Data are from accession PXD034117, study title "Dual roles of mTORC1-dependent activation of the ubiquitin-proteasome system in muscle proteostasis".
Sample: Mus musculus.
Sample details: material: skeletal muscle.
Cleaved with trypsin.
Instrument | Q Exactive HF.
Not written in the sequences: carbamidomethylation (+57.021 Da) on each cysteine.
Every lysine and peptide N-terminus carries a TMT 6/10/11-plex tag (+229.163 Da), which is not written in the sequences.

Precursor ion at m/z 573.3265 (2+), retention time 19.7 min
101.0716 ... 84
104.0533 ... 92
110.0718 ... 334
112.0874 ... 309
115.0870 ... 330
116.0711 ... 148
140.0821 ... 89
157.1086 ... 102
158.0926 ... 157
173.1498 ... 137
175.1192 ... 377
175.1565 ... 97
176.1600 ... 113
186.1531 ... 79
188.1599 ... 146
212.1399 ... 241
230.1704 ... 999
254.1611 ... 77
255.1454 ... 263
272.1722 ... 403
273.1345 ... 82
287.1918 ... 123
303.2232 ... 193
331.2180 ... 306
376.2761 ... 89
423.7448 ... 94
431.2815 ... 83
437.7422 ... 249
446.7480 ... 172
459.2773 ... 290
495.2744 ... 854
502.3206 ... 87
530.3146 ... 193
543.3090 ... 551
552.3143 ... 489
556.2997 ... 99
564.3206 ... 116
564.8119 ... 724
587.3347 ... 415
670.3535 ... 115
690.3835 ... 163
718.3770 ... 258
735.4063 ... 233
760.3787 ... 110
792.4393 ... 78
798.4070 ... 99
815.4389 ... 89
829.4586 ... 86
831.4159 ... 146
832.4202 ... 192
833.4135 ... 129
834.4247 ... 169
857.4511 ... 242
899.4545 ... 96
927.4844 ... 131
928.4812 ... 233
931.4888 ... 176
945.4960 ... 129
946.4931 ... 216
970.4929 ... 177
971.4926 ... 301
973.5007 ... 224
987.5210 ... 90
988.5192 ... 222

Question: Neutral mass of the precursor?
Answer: Neutral mass: 1144.638 Da; formula: (m/z − 1.00728) × 2.

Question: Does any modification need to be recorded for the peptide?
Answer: No, none to report.

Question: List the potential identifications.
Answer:
- TQAGMRPR (firm)

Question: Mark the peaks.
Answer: 175.1192 -> y1; 272.1722 -> y2; 815.4389 -> y7; 331.2180 -> b1; 459.2773 -> b2; 530.3146 -> b3; 587.3347 -> b4; 718.3770 -> b5; 437.7422 -> b6 2+; 157.1086 -> y1-H2O; 158.0926 -> y1-NH3; 254.1611 -> y2-H2O; 255.1454 -> y2-NH3; 798.4070 -> y7-NH3; 857.4511 -> b6-NH3; 303.2232 -> a1; 431.2815 -> a2; 502.3206 -> a3; 690.3835 -> a5; 564.3206 -> prec-H2O 2+; 564.8119 -> prec-NH3 2+; 101.0716 -> immonium Q; 104.0533 -> immonium M; 112.0874 -> immonium R-NH3; 230.1704 -> whole tag

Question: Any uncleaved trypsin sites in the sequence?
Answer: No missed cleavages.